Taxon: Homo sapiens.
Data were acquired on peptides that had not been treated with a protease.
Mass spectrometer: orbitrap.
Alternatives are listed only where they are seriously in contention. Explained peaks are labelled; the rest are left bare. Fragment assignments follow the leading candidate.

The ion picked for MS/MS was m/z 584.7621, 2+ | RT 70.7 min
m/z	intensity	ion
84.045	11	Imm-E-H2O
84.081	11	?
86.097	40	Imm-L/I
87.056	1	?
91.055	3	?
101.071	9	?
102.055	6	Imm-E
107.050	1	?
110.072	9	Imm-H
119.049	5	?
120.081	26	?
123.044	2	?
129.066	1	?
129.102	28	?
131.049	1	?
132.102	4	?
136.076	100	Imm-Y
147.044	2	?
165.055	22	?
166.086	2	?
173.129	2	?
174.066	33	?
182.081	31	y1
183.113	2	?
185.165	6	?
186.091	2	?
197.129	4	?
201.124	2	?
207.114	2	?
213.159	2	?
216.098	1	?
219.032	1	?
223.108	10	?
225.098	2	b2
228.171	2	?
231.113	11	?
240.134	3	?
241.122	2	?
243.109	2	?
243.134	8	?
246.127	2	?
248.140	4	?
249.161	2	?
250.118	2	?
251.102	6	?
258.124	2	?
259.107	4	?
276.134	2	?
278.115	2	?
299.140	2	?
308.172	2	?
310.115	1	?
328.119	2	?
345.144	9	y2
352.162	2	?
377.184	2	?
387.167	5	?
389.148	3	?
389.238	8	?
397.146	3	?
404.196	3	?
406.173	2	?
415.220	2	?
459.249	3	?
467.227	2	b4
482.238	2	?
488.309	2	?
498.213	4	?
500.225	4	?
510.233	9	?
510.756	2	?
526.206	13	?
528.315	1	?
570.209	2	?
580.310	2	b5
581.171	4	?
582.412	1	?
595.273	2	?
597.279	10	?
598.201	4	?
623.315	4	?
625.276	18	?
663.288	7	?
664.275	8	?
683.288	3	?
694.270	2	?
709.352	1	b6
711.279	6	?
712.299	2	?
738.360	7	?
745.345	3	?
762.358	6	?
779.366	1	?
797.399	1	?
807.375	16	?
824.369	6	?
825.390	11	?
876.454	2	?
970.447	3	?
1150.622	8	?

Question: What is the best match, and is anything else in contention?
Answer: HSELLEDYY, almost certain